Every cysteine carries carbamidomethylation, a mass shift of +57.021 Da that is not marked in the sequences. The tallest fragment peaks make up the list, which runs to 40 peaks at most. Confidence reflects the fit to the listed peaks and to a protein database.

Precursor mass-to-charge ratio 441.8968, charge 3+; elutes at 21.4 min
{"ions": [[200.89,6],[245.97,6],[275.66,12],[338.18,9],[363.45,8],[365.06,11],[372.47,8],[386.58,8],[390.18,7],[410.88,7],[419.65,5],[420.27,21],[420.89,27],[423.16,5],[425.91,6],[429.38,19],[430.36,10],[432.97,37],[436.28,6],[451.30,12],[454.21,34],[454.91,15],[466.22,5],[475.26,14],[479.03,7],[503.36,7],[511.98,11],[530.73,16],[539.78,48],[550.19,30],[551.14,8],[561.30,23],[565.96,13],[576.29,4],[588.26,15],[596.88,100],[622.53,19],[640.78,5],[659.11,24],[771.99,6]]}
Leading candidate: MNEEKAGLLYR
Estimated probability: 99%
Mods: none
Chemical formula: C57H94N16O18S
Theoretical neutral mass: 1322.6653 Da
Cleavages seen: 6 of 10
Source protein: Phosphoserine aminotransferase (serC, A0A2T5IN74)
Protein positions: 264-274
Observed mass: 1322.669 Da
Residues the ladder does not order: K5-L8, Y10-R11
Fragment ions: 245.97 (b2), 338.18 (y2), 410.88 (y7++), 451.30 (y3), 466.22 (y8-H2O++), 475.26 (y8++), 539.78 (y9++), 596.88 (y10++)

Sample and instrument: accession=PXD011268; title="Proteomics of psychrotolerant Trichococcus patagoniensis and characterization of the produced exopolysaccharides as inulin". Source species: Trichococcus patagoniensis. Recorded for this sample: strain: DSM 18806T; material: cells; treatment: growth at 30 °C; extract: French press lysate, in-gel tryptic digest; fraction: gel slice b. Protease for the digest: trypsin. Mass spectrometer: LTQ Orbitrap. Fragmentation method: CID. MS2 resolution: low (0.5 m/z tolerance).